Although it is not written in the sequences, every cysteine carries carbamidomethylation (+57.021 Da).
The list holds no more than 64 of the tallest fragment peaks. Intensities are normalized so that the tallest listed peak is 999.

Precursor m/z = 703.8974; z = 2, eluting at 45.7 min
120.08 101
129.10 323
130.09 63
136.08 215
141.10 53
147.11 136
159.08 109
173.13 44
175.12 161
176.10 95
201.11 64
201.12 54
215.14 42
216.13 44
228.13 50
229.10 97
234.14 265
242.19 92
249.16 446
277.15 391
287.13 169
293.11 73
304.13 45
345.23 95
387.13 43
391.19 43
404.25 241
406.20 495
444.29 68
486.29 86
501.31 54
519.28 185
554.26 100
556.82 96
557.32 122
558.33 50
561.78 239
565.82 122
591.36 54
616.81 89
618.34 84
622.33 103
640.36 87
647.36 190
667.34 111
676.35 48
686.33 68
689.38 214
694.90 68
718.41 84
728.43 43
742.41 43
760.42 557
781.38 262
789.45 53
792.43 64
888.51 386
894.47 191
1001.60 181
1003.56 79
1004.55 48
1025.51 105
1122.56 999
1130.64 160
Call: LYELKAAVDGLSK
Probability correct: 0.99
Modifications: none; Theoretical neutral mass: 1405.7817 Da; Backbone bonds with an ion: 11 of 12; From protein: Aminoacyl tRNA synthase complex-interacting multifunctional protein 2 (AIMP2, Q13155); Protein's organism: Homo sapiens; Order not shown by the fragments: G10-L11
Assignments:
mz,ion
129.10,y1-18
130.09,y1-17
136.08,Y immonium
147.11,y1
173.13,internal-LS-28
201.12,internal-LS
216.13,y2-18
234.14,y2
242.19,internal-LK
249.16,a2
277.15,b2
293.11,internal-YE
404.25,y4
406.20,b3
501.31,y10^2+
519.28,b4
556.82,y11-18^2+
557.32,y11-18^2+ isotope
565.82,y11^2+
618.34,y6
622.33,b12-17^2+
647.36,y12^2+
689.38,y7
694.90,precursor-18^2+
718.41,b6
742.41,y8-18
760.42,y8
789.45,b7
888.51,b8
1001.60,y10
1130.64,y11

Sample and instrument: In terms of species, the sample is from Homo sapiens. Enzyme: trypsin. Fragmentation method: HCD.